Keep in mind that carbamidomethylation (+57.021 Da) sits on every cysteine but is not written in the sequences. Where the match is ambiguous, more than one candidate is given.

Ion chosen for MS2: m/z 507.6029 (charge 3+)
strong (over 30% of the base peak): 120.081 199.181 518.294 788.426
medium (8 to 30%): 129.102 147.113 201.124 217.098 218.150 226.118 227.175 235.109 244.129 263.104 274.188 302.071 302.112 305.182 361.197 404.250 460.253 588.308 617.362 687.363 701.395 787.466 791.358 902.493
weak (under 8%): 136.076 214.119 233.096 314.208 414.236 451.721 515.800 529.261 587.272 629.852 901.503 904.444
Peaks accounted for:
y1 +K 147.113
y2 +A 218.150
y3 +S 305.182
y4 +V 404.250
y5 +N 518.294
y6 +V 617.362
y8 +GI 787.466
y9 +N(deam) 902.493
y10++ +K 515.800
y12++ +ID 629.852
y13++ +D 687.363
b2 +FD 263.104
b7 791.358
b8 +I 904.444
y1-H2O 129.102
y2-NH3 201.124
a2 235.109
internal VN 214.119
internal DK 244.129
internal KN(deam)GI 414.236
Imm-F 120.081
Ranking:
#1 FDIDKN(deam)GIVNVSAK: very high, 99%
Formula: C67H109N17O23
Precursor error: -0.9 ppm
Intensity explained: 58%
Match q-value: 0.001
Precursor neutral mass: 1519.787 Da
Residues whose order the peaks leave open: I3-D4

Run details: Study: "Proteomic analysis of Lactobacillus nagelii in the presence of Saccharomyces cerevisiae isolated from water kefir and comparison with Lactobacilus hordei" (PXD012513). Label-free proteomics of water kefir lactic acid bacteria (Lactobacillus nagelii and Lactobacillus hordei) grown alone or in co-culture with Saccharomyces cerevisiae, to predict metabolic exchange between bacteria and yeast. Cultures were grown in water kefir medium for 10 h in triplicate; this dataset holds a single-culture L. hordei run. The sample: organism: Liquorilactobacillus hordei; strain: TMW 1.1822; material: whole culture cells; treatment: none (single culture); time: 10 hour; medium: water kefir medium. Enzyme: trypsin. Mass spectrometer: Q Exactive HF. Fragmentation method: HCD.